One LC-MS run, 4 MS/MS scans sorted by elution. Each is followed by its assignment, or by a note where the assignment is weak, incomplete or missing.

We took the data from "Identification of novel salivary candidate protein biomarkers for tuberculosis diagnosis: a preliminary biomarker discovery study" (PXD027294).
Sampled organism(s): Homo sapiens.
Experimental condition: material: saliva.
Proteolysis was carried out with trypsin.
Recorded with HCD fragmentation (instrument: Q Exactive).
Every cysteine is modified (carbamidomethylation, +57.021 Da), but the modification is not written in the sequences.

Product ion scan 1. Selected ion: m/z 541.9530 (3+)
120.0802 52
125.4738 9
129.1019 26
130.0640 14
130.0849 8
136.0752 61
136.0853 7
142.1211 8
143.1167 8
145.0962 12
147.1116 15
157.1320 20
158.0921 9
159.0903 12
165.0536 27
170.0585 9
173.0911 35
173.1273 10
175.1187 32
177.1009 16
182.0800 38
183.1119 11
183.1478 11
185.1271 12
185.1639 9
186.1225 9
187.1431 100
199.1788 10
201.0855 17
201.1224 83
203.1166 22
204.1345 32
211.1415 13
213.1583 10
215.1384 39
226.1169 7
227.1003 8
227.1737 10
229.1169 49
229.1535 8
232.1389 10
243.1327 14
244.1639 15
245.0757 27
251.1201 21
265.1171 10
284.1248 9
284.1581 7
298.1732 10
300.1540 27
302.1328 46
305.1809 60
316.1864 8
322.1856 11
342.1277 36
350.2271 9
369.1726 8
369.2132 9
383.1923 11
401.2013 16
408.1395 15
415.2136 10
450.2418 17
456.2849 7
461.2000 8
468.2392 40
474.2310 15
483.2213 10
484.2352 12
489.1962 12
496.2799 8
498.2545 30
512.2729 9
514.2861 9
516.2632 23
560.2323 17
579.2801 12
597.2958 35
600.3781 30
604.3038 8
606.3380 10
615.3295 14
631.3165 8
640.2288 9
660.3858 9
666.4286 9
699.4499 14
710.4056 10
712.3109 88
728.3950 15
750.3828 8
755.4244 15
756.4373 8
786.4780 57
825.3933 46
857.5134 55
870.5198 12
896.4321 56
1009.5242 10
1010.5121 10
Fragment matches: 147.1116 is y1 | 204.1345 is y2 | 305.1809 is y3 | 468.2392 is y4 | 597.2958 is y5 | 712.3109 is y6 | 825.3933 is y7 | 896.4321 is y8 | 1009.5242 is y9 | 215.1384 is b2 | 316.1864 is b3 | 516.2632 is b5 | 615.3295 is b6 | 129.1019 is y1-H2O | 130.0849 is y1-NH3 | 186.1225 is y2-H2O | 450.2418 is y4-H2O | 226.1169 is y4-NH3 2+ | 579.2801 is y5-H2O | 298.1732 is b3-H2O | 369.2132 is b4-H2O | 498.2545 is b5-H2O | 710.4056 is b7-H2O | 187.1431 is a2 | 284.1248 is int(TAE-H2O) | 300.1540 is int(AEV) | 302.1328 is int(TAE) | 401.2013 is int(TAEV) | 408.1395 is int(DEY) | 415.2136 is int(ITAE) | 136.0752 is imm. Y
Plausible peptides:
1. TITAEVLAIDEYTGK, 0.99
Stretches of unproven order: T1-I2, A4-E5

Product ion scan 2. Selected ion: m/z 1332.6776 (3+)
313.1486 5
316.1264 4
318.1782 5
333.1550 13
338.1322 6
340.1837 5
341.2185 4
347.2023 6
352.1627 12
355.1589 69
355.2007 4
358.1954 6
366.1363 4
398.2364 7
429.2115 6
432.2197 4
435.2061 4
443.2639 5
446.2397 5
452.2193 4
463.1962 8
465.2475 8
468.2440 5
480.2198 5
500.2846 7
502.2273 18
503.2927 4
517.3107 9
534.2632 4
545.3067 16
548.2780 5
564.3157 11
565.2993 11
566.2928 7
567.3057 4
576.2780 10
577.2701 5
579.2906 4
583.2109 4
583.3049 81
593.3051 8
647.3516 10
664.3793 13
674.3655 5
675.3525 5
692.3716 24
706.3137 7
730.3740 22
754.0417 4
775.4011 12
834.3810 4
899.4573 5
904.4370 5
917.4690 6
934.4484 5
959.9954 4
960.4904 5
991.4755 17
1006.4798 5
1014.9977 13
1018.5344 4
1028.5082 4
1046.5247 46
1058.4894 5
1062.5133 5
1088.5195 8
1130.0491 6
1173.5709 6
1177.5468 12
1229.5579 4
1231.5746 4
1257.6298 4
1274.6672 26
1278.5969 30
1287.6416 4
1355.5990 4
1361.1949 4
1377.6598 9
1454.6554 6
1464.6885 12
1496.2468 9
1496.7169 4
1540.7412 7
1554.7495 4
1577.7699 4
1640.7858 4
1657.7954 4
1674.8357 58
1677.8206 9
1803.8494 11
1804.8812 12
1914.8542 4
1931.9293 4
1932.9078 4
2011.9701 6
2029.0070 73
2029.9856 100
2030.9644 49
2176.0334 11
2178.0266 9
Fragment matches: no ion series assigned
Plausible peptides: unknown

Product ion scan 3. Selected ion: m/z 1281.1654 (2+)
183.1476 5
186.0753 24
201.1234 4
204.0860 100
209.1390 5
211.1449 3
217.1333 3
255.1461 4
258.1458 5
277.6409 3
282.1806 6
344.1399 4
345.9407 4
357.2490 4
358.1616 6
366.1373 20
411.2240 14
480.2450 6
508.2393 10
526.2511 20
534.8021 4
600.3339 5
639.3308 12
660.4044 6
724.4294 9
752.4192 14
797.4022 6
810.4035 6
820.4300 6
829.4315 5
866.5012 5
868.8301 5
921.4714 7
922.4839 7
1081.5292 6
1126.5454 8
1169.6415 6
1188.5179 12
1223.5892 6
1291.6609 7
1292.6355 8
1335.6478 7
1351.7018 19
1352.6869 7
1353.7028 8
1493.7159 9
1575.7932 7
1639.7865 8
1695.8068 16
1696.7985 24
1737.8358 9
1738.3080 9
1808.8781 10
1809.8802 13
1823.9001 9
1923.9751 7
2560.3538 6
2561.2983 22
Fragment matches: no ion series assigned
Plausible peptides: not identified

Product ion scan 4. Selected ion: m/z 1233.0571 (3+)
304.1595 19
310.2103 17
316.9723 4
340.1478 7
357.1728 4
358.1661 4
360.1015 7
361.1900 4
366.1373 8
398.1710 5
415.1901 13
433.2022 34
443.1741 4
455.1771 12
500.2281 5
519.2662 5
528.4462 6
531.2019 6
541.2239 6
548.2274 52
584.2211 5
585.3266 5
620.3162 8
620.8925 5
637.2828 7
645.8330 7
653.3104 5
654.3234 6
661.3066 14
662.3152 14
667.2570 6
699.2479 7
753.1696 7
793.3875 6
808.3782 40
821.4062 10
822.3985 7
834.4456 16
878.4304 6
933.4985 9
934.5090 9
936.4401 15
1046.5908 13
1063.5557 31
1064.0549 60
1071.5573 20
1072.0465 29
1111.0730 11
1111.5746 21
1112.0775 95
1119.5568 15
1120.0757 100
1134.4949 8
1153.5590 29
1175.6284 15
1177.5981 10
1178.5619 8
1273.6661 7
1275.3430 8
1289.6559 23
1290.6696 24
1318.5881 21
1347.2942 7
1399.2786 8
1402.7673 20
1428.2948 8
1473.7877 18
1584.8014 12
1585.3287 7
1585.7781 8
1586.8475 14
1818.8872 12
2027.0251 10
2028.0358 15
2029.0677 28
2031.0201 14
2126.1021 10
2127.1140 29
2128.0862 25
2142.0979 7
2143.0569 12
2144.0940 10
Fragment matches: no ion series assigned
Plausible peptides: unidentified